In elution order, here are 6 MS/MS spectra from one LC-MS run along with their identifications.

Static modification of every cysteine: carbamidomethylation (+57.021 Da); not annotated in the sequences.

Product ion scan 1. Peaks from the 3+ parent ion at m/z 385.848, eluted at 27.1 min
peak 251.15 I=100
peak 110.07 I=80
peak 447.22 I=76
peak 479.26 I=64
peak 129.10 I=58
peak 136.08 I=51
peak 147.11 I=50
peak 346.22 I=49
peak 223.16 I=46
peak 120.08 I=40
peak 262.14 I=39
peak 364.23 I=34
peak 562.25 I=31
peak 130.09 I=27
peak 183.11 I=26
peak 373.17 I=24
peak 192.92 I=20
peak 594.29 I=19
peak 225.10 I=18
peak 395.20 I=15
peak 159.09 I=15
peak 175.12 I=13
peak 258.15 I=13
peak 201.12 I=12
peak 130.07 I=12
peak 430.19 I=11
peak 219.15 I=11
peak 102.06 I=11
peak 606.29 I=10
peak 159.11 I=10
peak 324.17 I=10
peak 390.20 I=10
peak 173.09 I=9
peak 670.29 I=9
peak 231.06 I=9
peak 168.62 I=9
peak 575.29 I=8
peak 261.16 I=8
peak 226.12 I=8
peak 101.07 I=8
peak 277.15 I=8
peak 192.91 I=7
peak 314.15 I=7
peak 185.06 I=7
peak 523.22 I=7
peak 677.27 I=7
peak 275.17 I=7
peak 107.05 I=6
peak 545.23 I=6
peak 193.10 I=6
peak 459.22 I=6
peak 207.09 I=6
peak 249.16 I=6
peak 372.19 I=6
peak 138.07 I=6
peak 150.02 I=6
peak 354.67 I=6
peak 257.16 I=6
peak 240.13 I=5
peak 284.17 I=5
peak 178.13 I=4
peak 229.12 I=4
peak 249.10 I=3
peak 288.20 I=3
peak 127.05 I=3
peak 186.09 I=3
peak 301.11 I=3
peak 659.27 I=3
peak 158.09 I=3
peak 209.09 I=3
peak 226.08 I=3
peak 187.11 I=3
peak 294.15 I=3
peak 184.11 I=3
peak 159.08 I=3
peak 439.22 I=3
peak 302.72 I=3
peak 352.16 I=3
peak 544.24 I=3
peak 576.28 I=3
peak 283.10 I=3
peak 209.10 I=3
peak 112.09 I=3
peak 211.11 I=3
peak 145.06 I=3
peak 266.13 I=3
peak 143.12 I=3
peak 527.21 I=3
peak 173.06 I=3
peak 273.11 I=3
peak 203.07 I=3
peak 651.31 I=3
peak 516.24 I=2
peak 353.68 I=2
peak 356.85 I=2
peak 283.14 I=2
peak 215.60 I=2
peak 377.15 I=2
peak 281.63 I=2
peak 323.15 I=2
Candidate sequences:
* HLLDDN(+0.98)GQDK	99%
Modifications: deamidation on N6; Formula: C47H74N14O20; Explained intensity: 61%; Source protein: Calpastatin (CAST, P20810); Location: 620-629; Observed mass: 1154.522 Da; Order not fixed by the main ion series: H1-L2
Ions assigned:
m/z 251.15: b2
m/z 110.07: H immonium
m/z 447.22: y4
m/z 479.26: b4
m/z 129.10: y1-H2O
m/z 147.11: y1
m/z 346.22: b3-H2O
m/z 223.16: a2
m/z 262.14: y2
m/z 364.23: b3
m/z 562.25: y5
m/z 130.09: y1-NH3
m/z 373.17: y3-NH3
m/z 594.29: b5
m/z 201.12: int(LD-CO)
m/z 430.19: y4-NH3
m/z 390.20: y3
m/z 231.06: int(DD)
m/z 101.07: Q immonium
m/z 677.27: y6
m/z 545.23: y5-NH3
m/z 372.19: y3-H2O
m/z 240.13: b4++
m/z 229.12: int(LD)
m/z 186.09: int(GQ)
m/z 301.11: int(N(+0.98)GQ)
m/z 659.27: y6-H2O
m/z 158.09: int(GQ-CO)
m/z 544.24: y5-H2O
m/z 576.28: b5-H2O
m/z 145.06: int(N(+0.98)G-CO)
m/z 173.06: int(N(+0.98)G)
m/z 273.11: y5-NH3++
m/z 203.07: int(DD-CO)
m/z 215.60: y4-NH3++
m/z 281.63: y5++

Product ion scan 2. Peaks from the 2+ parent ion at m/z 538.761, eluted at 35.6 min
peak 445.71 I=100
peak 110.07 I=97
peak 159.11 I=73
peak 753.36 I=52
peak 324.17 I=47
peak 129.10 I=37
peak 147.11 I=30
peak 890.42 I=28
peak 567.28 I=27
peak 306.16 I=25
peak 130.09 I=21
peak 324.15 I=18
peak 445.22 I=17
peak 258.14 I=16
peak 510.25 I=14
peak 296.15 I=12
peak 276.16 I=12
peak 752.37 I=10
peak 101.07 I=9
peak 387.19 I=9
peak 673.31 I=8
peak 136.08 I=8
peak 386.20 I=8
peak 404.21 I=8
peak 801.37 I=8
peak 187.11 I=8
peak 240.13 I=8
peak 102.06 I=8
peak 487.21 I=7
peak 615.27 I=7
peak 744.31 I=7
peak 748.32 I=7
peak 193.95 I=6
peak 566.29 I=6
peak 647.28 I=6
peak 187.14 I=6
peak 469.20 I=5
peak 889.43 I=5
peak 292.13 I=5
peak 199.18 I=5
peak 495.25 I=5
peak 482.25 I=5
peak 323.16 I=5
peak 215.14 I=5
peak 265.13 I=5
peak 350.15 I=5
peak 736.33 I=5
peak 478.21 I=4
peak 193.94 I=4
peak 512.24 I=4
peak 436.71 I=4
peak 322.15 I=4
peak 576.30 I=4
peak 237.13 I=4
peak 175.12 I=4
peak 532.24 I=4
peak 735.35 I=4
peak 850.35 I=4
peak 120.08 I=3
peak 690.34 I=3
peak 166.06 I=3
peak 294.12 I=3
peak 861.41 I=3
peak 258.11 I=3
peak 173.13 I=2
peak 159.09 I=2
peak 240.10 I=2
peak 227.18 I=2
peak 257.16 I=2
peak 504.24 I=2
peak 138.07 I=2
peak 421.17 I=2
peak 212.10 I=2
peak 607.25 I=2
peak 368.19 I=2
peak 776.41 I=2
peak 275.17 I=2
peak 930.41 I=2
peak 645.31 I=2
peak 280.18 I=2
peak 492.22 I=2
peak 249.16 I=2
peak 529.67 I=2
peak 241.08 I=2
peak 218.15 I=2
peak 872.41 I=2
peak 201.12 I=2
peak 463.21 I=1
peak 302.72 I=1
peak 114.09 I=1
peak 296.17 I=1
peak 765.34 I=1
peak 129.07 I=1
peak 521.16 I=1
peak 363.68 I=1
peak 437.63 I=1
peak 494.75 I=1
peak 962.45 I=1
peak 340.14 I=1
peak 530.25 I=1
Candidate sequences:
* SVHWYQQ(+0.98)K	95%
Modifications: deamidation on Q7; Formula: C50H69N13O14; Explained intensity: 78%; Source protein: Immunoglobulin lambda variable 3-21 (IGLV3-21, P80748); Location: 50-57; Observed mass: 1075.507 Da; Order not fixed by the main ion series: none
Ions assigned:
m/z 445.71: y6++
m/z 110.07: H immonium
m/z 159.11: a2
m/z 753.36: y5
m/z 324.17: b3
m/z 129.10: y1-H2O
m/z 147.11: y1
m/z 890.42: y6
m/z 567.28: y4
m/z 306.16: b3-H2O
m/z 130.09: y1-NH3
m/z 324.15: int(HW)
m/z 258.14: y2-H2O
m/z 510.25: b4
m/z 296.15: int(HW-CO)
m/z 276.16: y2
m/z 101.07: Q immonium
m/z 387.19: y3-NH3
m/z 673.31: b5
m/z 136.08: Y immonium
m/z 386.20: y3-H2O
m/z 404.21: y3
m/z 801.37: b6
m/z 187.11: b2
m/z 487.21: int(HWY)
m/z 615.27: int(HWYQ)
m/z 292.13: int(YQ)
m/z 495.25: y7++
m/z 482.25: a4
m/z 350.15: int(WY)
m/z 736.33: y5-NH3
m/z 478.21: int(WYQ)
m/z 322.15: int(WY-CO)
m/z 237.13: int(VH)
m/z 258.11: int(QQ(+0.98))
m/z 159.09: W immonium
m/z 421.17: int(YQQ(+0.98))
m/z 607.25: int(WYQQ(+0.98))
m/z 930.41: b7
m/z 645.31: a5
m/z 296.17: a3
m/z 530.25: p-NH3++

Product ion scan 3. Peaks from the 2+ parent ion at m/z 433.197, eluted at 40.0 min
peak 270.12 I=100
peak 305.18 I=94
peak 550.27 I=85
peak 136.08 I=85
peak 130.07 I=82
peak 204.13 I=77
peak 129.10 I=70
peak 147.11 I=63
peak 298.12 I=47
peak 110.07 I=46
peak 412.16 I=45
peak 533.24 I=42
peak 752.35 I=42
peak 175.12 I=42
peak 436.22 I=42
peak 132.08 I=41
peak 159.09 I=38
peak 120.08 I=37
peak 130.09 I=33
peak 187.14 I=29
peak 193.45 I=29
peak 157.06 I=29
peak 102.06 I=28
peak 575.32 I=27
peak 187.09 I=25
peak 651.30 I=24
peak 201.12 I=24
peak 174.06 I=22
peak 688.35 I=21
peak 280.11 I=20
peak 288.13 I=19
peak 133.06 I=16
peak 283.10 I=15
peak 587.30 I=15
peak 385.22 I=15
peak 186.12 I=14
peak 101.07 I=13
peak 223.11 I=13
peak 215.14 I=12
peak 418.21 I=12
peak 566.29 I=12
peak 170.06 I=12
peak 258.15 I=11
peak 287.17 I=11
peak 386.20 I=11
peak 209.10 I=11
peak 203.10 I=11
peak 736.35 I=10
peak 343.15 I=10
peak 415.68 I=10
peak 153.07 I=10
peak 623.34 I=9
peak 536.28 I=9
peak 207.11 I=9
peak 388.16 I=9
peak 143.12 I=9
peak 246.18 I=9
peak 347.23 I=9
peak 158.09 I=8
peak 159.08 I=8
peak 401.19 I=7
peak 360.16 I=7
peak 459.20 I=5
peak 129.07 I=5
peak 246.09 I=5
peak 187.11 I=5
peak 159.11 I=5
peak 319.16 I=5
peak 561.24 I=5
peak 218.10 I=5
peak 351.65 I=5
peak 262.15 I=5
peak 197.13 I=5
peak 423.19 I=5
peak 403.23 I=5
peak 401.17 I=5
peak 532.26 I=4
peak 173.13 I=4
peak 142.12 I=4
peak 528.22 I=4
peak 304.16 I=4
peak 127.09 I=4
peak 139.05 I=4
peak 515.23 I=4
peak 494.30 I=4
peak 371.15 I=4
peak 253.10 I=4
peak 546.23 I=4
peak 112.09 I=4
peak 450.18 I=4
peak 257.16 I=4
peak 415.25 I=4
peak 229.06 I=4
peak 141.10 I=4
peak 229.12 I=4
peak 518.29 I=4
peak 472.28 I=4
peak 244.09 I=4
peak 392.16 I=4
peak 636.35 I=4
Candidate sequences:
* EWNMTGK	99%
Modifications: none; Formula: C37H56N10O12S; Explained intensity: 39%; Source protein: SPATS2-like protein (SPATS2L, Q9NUQ6); Location: 58-64; Observed mass: 864.379 Da; Order not fixed by the main ion series: none
Ions assigned:
m/z 305.18: y3
m/z 550.27: y5
m/z 204.13: y2
m/z 129.10: y1-H2O
m/z 147.11: y1
m/z 298.12: b2-H2O
m/z 412.16: b3-H2O
m/z 533.24: y5-NH3
m/z 436.22: y4
m/z 159.09: W immonium
m/z 130.09: y1-NH3
m/z 102.06: a1
m/z 288.13: a2
m/z 186.12: y2-H2O
m/z 418.21: y4-H2O
m/z 287.17: y3-H2O
m/z 736.35: y6
m/z 360.16: y6-NH3++
m/z 187.11: y2-NH3
m/z 532.26: y5-H2O

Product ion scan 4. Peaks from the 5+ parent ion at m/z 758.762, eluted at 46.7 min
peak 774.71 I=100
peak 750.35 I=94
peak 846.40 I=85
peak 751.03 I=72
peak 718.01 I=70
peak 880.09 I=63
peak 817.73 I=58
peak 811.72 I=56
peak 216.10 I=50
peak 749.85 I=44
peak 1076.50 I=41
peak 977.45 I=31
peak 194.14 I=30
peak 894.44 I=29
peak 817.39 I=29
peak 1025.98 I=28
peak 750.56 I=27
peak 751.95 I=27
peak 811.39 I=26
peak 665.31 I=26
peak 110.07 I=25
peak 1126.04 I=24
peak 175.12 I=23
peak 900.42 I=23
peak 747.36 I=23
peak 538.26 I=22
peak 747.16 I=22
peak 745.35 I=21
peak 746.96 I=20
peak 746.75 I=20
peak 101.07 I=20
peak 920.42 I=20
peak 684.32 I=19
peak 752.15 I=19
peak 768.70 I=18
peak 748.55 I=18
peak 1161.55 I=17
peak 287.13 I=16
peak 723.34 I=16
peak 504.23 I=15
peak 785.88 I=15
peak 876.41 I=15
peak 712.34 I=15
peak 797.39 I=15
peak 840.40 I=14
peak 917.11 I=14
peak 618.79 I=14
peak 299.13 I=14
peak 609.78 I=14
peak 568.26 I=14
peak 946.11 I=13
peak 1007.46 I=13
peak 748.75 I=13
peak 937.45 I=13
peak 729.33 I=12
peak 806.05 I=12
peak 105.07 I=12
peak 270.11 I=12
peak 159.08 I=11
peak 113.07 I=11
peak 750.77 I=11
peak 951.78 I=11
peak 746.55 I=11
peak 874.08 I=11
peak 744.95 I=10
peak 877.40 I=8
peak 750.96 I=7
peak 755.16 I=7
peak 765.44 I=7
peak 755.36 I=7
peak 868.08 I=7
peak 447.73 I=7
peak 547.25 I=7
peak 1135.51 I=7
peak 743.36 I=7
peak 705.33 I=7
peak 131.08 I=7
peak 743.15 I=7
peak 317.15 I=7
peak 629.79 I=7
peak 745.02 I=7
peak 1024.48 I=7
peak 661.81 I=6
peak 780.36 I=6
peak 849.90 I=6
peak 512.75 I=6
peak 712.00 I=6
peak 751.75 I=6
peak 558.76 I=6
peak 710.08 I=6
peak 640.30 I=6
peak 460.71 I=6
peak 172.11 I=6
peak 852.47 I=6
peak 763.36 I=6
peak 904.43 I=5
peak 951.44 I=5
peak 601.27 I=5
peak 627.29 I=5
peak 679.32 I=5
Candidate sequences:
* GTEIHGQGR(+0.98)SQTSQAVTGGHTQIQAGSHTETVEQDR	98%
Modifications: citrullination on R9; Formula: C152H245N53O61; Explained intensity: 62%; Source protein: Cornulin (CRNN, Q9UBG3); Location: 327-362; Observed mass: 3788.774 Da; Order not fixed by the main ion series: G1-T2, E3-H5, G6-Q7, G18-H20, S27-H28, T31-V32, E33-D35
Ions assigned:
m/z 774.71: y22+++
m/z 846.40: y24+++
m/z 751.03: y21+++
m/z 718.01: y20+++
m/z 880.09: y25+++
m/z 817.73: y23+++ 13C
m/z 216.10: int(SQ)
m/z 1076.50: y20++
m/z 977.45: y8
m/z 817.39: y23+++
m/z 1025.98: y19++
m/z 811.39: b16-NH3++
m/z 665.31: y12++
m/z 110.07: H immonium
m/z 1126.04: y21++
m/z 175.12: y1
m/z 900.42: y16++
m/z 747.36: y6
m/z 538.26: b5
m/z 101.07: Q immonium
m/z 920.42: b9-NH3
m/z 684.32: y19+++
m/z 1161.55: y22++
m/z 287.13: int(SQA)
m/z 723.34: b7
m/z 504.23: b10-NH3++
m/z 785.88: y14++
m/z 876.41: y7
m/z 618.79: b12-NH3++
m/z 299.13: int(SQT-H2O)
m/z 568.26: b11-NH3++
m/z 1007.46: b10-NH3
m/z 937.45: b9
m/z 729.33: y13++
m/z 270.11: b3-H2O
m/z 159.08: b2
m/z 951.78: y27+++
m/z 755.16: p-H2O^5
m/z 755.36: p-NH3^5
m/z 547.25: y4
m/z 1135.51: b11-NH3
m/z 705.33: b7-H2O
m/z 131.08: a2
m/z 317.15: int(SQT)
m/z 629.79: y11++
m/z 1024.48: b10
m/z 661.81: b13-H2O++
m/z 780.36: b8
m/z 849.90: y15++
m/z 512.75: b10++
m/z 460.71: b9-NH3++
m/z 601.27: y10++
m/z 627.29: b12++

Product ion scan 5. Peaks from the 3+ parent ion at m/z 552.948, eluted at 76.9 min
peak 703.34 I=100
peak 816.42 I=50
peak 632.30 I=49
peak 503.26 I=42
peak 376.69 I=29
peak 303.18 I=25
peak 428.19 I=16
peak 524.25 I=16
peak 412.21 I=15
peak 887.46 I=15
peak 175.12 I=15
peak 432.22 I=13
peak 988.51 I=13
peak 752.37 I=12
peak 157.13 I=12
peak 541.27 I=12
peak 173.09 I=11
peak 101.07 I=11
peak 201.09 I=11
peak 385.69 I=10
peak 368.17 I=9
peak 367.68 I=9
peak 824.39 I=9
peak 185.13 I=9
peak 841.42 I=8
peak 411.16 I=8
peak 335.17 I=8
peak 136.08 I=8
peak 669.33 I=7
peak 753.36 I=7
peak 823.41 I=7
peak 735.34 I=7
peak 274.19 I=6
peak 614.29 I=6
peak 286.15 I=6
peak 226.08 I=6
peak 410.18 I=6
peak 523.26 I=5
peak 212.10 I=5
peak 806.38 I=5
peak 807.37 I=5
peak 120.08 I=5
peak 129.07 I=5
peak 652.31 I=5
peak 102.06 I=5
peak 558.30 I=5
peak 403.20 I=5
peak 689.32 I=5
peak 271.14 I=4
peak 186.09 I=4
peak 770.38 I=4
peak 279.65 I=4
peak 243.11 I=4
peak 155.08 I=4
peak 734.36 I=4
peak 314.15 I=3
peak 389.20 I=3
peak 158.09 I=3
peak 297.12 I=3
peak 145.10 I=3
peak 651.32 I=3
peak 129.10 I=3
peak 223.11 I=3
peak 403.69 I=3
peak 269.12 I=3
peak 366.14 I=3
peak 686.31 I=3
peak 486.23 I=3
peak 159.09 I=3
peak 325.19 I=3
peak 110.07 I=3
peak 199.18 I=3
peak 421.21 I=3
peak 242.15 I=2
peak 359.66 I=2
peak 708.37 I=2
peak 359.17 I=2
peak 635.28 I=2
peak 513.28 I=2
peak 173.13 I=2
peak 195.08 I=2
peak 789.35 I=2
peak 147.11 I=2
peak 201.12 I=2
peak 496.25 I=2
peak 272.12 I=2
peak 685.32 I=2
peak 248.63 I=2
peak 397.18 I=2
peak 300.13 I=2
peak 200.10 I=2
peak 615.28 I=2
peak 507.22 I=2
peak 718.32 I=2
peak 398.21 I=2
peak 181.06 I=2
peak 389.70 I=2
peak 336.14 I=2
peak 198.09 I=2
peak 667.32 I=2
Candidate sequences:
* QNANLQTAIAEAEQR	99%
Modifications: none; Formula: C67H113N23O26; Explained intensity: 70%; Source protein: Keratin, type II cytoskeletal 2 oral (KRT76, Q01546); Location: 421-435; Observed mass: 1655.822 Da; Order not fixed by the main ion series: Q1-N2
Ions assigned:
m/z 703.34: y6
m/z 816.42: y7
m/z 632.30: y5
m/z 503.26: y4
m/z 303.18: y2
m/z 428.19: b4
m/z 524.25: b5-NH3
m/z 887.46: y8
m/z 175.12: y1
m/z 432.22: y3
m/z 988.51: y9
m/z 752.37: b7-H2O
m/z 157.13: int(AI-CO)
m/z 541.27: b5
m/z 173.09: int(TA)
m/z 101.07: a1
m/z 201.09: int(AE)
m/z 824.39: b8-NH3
m/z 185.13: int(AI)
m/z 841.42: b8
m/z 411.16: b4-NH3
m/z 669.33: b6
m/z 823.41: b8-H2O
m/z 614.29: y5-H2O
m/z 286.15: a3
m/z 226.08: b2-NH3
m/z 410.18: b4-H2O
m/z 523.26: b5-H2O
m/z 652.31: b6-NH3
m/z 102.06: E immonium
m/z 186.09: int(NA)
m/z 770.38: b7
m/z 243.11: b2
m/z 155.08: int(TA-H2O)
m/z 314.15: b3
m/z 158.09: y1-NH3
m/z 297.12: b3-NH3
m/z 145.10: int(TA-CO)
m/z 651.32: b6-H2O
m/z 686.31: y6-NH3
m/z 486.23: y4-NH3
m/z 242.15: int(LQ)
m/z 513.28: a5
m/z 272.12: int(AEA)
m/z 685.32: y6-H2O
m/z 300.13: int(NAN)

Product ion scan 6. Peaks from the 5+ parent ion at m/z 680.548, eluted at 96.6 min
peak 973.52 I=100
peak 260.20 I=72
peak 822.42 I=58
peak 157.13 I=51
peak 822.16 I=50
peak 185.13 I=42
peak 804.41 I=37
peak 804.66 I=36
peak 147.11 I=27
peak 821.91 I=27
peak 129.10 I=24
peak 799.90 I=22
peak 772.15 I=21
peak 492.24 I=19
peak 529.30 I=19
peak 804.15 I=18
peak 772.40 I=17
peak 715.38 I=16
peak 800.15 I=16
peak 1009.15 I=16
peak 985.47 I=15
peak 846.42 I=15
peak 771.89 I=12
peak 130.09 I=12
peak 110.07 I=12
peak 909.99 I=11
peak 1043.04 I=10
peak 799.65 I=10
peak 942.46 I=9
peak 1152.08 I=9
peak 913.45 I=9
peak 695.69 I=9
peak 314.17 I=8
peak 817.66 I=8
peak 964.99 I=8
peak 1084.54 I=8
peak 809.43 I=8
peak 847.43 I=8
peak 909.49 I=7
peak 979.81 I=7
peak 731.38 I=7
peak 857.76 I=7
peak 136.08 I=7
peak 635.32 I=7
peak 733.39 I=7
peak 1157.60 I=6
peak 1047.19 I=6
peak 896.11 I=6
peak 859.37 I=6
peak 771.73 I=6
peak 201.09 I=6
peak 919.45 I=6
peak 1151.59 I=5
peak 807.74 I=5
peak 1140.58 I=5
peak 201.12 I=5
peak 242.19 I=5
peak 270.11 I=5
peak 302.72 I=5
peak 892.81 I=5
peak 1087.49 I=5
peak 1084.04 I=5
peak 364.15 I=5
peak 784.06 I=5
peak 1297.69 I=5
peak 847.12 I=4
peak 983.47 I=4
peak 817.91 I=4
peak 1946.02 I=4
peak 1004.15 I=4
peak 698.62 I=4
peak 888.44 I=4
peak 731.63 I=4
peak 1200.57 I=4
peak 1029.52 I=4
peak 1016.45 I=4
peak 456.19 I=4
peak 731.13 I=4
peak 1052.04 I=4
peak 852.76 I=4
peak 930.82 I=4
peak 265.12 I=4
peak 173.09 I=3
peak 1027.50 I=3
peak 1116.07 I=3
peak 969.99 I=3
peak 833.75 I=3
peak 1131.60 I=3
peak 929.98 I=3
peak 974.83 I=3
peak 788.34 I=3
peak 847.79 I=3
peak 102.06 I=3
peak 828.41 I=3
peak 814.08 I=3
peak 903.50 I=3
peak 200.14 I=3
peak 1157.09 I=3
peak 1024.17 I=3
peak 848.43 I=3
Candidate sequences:
* IAEYMNHLIDIGVAGFRLDASKHMWPGDIK isolated at M+1	90%
Modifications: none; Formula: C154H237N41O42S2; Explained intensity: 39%; Observed mass: 3397.704 Da (M+1 peak); Order not fixed by the main ion series: I1-A2, Y4-M5, G12-V13, A14-D19, A20-K22, P26-D28
Ions assigned:
m/z 260.20: y2
m/z 157.13: a2
m/z 185.13: b2
m/z 147.11: y1
m/z 129.10: y1-H2O
m/z 492.24: y8++
m/z 529.30: y5
m/z 715.38: y6
m/z 846.42: y7
m/z 130.09: y1-NH3
m/z 110.07: H immonium
m/z 1043.04: y19++
m/z 695.69: y19+++
m/z 314.17: b3
m/z 964.99: y17++
m/z 1084.54: b29+++
m/z 809.43: y22+++
m/z 136.08: Y immonium
m/z 635.32: y11++
m/z 733.39: y20+++
m/z 1157.60: y21++ 13C
m/z 859.37: b7
m/z 771.73: y21+++
m/z 242.19: y2-H2O
m/z 270.11: int(PGD)
m/z 892.81: y24+++
m/z 364.15: int(AEY)
m/z 847.12: y23+++
m/z 983.47: y8
m/z 1200.57: b10
m/z 456.19: int(WPGD)
m/z 930.82: y25+++
m/z 102.06: E immonium
m/z 828.41: y7-H2O
m/z 1157.09: y21++

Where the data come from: The sample comes from Homo sapiens. Sample conditions: material: saliva; clinical group: healthy; fraction: 3. Proteolysis was carried out with trypsin. Precursors were fragmented using HCD.